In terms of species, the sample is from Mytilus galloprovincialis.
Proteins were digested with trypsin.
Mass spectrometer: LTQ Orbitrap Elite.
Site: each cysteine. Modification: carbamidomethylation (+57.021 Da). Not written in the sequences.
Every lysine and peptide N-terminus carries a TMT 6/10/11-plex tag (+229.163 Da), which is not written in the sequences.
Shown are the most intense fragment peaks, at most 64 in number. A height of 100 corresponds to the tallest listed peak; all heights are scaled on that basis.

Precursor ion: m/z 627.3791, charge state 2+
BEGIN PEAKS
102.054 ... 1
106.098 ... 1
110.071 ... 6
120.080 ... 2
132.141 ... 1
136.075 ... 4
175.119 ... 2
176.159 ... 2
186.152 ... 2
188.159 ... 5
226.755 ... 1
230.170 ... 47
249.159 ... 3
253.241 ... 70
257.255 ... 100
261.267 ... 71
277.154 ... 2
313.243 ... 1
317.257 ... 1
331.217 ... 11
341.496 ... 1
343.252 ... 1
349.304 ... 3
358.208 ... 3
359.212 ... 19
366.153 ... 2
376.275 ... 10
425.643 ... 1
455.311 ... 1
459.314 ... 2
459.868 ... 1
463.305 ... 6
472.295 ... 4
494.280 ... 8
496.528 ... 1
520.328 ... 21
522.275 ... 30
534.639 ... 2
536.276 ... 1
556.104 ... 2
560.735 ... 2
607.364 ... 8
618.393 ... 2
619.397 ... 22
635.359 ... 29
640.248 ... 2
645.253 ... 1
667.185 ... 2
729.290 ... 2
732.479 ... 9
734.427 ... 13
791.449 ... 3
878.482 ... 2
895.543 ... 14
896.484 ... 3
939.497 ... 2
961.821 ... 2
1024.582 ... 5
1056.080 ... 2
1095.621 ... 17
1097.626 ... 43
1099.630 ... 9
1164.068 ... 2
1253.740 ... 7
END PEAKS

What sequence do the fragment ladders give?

The 2+ precursor at m/z 627.3791 corresponds to a neutral mass of 1252.744 Da.

y ladder as read from the C-terminus, with water plus a proton (19.018) as the base:
y1 376.275: +357.257 = K(+229.16)
y2 463.305: +87.030 = S
y3 520.328: +57.023 = G
y4 619.397: +99.069 = V
y5 732.479: +113.082 = L/I
y6 895.543: +163.064 = Y
MH+ minus the last y ion: 358.21 = E with the terminal +229.16

The b series goes from the N-terminus, and its starting value is a proton (1.007):
b1 359.212: +358.205 = E with the terminal +229.16
b2 522.275: +163.063 = Y
b3 635.359: +113.084 = L/I
b4 734.427: +99.068 = V
b5 791.449: +57.022 = G
b6 878.482: +87.033 = S
Delta mass, final b ion to full peptide (MH+ minus water): 357.26 = K(+229.16)

Record: peptide EYIVGSK, matched; mass 1252.743 Da, calculated. The ladders do not distinguish L from I.

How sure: 0.99
Ion assignments: {"E immonium": 102.054, "Y immonium": 136.075, "cleaved tag": 230.170, "a1": 331.217, "b1": 359.212, "y1": 376.275, "y2": 463.305, "a2": 494.280, "y3": 520.328, "b2": 522.275, "a3": 607.364, "y4": 619.397, "b3": 635.359, "y5": 732.479, "b4": 734.427, "b5": 791.449, "b6": 878.482, "y6": 895.543, "parent": 1253.740}